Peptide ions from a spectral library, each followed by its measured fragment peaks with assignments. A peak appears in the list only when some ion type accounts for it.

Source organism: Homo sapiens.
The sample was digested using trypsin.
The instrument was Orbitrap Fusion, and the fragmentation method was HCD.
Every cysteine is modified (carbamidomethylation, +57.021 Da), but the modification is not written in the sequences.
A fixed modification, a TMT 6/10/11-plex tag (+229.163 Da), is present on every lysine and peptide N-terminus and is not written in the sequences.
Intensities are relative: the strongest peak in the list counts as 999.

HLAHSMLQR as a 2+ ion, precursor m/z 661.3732
110.071/365 = imm. H
175.119/459 = y1
230.170/999 = intact tag
339.233/169 = a1
367.228/575 = b1
388.222/235 = b5++
480.312/234 = b2
510.288/160 = b7++
551.350/279 = b3
574.314/122 = b8++
634.332/135 = y5
652.373/224 = prec-H2O++
652.863/276 = prec-NH3++
688.406/120 = b4
771.393/291 = y6
842.430/521 = y7
955.513/747 = y8
1019.567/128 = b7
1147.616/197 = b8
How sure: near certain, 99%